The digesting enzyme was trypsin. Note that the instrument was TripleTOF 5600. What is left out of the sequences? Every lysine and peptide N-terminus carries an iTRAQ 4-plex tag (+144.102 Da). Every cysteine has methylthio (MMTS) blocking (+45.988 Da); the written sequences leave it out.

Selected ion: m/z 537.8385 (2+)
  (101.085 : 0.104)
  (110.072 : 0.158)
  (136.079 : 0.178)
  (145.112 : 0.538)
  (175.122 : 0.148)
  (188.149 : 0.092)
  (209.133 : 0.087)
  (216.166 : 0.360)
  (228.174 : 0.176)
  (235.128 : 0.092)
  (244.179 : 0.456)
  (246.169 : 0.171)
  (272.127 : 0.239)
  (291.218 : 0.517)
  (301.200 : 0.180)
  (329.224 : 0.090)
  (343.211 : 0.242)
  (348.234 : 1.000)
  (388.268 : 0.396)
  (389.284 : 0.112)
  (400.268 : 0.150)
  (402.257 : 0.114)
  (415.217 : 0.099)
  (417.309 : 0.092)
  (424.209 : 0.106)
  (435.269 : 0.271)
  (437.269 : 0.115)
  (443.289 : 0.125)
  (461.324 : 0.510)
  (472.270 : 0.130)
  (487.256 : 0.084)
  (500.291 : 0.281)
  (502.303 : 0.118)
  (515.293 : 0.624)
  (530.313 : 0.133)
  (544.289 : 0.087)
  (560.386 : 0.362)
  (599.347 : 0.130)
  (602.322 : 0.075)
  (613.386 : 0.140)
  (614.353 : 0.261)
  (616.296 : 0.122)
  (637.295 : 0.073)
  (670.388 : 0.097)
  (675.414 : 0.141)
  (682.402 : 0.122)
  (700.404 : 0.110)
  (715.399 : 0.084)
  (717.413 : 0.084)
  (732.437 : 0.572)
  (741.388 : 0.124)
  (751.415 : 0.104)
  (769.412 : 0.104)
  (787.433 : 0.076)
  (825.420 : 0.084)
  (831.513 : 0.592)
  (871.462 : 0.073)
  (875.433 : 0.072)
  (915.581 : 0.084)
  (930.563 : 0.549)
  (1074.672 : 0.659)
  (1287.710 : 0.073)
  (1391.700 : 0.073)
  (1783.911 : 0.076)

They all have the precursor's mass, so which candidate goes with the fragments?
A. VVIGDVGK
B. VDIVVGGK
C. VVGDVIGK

Choice C, VVGDVIGK.

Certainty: very strong, 99%
Labelled peaks: 244.179 b1, 291.218 y1, 348.234 y2, 400.268 b3, 461.324 y3, 515.293 b4, 560.386 y4, 614.353 b5, 675.414 y5, 715.399 y6-NH3, 732.437 y6, 831.513 y7, 1074.672 precursor